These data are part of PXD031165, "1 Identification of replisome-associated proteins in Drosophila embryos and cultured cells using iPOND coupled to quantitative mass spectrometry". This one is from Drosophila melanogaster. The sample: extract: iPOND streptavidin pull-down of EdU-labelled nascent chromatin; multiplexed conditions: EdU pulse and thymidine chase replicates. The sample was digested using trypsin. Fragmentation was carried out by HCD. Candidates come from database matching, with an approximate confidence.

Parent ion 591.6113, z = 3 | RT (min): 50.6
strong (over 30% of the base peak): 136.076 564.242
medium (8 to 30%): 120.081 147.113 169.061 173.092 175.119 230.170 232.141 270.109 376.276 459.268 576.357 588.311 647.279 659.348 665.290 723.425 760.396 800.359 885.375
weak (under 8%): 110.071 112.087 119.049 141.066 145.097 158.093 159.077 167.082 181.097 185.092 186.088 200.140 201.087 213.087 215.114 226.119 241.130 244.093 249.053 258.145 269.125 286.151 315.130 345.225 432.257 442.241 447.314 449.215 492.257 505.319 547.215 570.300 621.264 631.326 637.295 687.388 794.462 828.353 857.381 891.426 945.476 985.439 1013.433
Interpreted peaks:
- 112.09: imm(R-NH3)
- 136.08: imm(Y)
- 145.10: internal TA-CO
- 158.09: y1-NH3
- 173.09: internal TA
- 175.12: y1
- 186.09: internal GQ
- 201.09: internal AE
- 215.11: y2-NH3
- 232.14: y2
- 244.09: internal EN
- 269.13: b2-NH3
- 286.15: b2
- 315.13: internal AEN
- 345.23: y3
- 442.24: y4-NH3
- 449.22: b3
- 459.27: y4
- 547.22: b4-NH3
- 564.24: b4
- 570.30: y5-H2O
- 588.31: y5
- 637.30: a5
- 647.28: b5-H2O
- 659.35: y6
- 665.29: b5
- 760.40: y7
- 800.36: y14-NH3++
- 828.35: b6
- 857.38: a7
- 885.38: b7
- 945.48: y9
- 985.44: a8
- 1013.43: b8
Peptide call: REYDTYGQTAENIGR, very strong
Modifications: none
Explained intensity: 67%
Bond coverage: 13 of 14
Residues whose order the peaks leave open: R1-E2